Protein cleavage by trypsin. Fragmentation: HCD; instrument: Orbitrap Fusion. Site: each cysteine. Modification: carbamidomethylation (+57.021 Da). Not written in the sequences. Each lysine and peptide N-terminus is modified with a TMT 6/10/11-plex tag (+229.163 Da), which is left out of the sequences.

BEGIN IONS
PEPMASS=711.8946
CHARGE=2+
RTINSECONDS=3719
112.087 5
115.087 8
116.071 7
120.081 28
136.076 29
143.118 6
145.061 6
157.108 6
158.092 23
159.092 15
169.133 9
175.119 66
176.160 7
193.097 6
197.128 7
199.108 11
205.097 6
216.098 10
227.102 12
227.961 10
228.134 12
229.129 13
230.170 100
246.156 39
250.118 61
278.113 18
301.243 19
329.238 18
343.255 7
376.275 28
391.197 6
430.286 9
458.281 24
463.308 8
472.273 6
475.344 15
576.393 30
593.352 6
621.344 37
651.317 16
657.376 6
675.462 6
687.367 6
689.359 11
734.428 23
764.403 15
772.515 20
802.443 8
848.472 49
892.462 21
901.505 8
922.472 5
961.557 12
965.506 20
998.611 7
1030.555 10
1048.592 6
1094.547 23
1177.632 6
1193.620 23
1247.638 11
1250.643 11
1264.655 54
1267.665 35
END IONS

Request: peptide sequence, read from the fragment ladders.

Given a precursor m/z of 711.8946 and a charge of 2+, the neutral mass equals 1421.775 Da.

Here is the y series, read from the C-terminus and starting from water plus a proton (19.018):
y1 175.119: +156.101 = R
y2 246.156: +71.037 = A
y ion 689.359: +443.203 = an unresolved gap
y ion 802.443: +113.084 = L/I
y ion 965.506: +163.063 = Y
y ion 1094.547: +129.041 = E
Subtract the last y ion from the whole peptide (MH+): 328.23 = V with the terminal +229.16

b fragments, read from the N-terminus, starting with one proton (1.007):
b1 329.238: +328.231 = V with the terminal +229.16
b2 458.281: +129.043 = E
b3 621.344: +163.063 = Y
b4 734.428: +113.084 = L/I
b5 848.472: +114.044 = N
b6 961.557: +113.085 = L/I
b7 1048.592: +87.035 = S
b8 1177.632: +129.040 = E
Gap between the last b ion and the whole peptide (MH+, less water): 227.14 = a mass that would fit A + R, or L/I + N, or Q + V

Peptide matched to the spectrum: VEYLNISEAR, computed mass 1421.772 Da. Note that the steps do not separate L from I.

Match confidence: confident
Annotated peaks: y1 at 175.119 | y2 at 246.156 | y6 at 689.359 | y7 at 802.443 | y8 at 965.506 | y9 at 1094.547 | b1 at 329.238 | b2 at 458.281 | b3 at 621.344 | b4 at 734.428 | b5 at 848.472 | b6 at 961.557 | b7 at 1048.592 | b8 at 1177.632 | y1-H2O at 157.108 | y1-NH3 at 158.092 | y2-NH3 at 229.129 | a1 at 301.243 | a2 at 430.286 | a3 at 593.352 | int. YLN at 391.197 | imm(R-NH3) at 112.087 | imm(Y) at 136.076 | whole tag at 230.170